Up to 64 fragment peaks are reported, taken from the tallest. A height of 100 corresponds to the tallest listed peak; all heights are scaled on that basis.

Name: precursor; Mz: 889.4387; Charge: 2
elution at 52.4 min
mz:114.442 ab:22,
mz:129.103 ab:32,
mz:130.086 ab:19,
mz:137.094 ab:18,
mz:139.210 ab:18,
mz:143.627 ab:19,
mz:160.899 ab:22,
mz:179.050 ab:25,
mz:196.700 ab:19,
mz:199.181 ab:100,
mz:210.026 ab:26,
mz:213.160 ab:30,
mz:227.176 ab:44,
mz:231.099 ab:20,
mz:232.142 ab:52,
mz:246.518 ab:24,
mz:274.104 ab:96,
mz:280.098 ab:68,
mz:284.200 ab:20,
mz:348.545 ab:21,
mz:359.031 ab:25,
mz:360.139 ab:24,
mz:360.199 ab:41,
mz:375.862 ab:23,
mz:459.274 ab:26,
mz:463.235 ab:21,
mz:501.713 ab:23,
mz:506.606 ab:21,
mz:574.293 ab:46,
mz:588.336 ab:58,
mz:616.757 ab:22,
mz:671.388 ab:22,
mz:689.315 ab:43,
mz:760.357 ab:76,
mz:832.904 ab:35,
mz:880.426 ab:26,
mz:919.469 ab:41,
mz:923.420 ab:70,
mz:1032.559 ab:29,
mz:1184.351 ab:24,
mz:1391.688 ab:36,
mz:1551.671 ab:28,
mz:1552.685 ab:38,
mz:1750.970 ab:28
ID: SADLTEELTETPKSEK
Posterior probability: 90%
Next best: none found
Modifications: none
Calculated monoisotopic mass: 1776.8629 Da
Precursor error: -0.0 ppm
Intensity explained: 22%
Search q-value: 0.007
Peak identities:
- y1-H2O, 129.103
- y1-NH3, 130.086
- b3, 274.104
- internal TEE, 360.139
- y5, 588.336
- y8, 919.469
- y9, 1032.559
- y12, 1391.688

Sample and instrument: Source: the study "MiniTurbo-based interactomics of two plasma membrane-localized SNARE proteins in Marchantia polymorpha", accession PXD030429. Derived from Marchantia polymorpha. Cleaved with trypsin. Acquisition details: instrument Q Exactive, fragmentation HCD.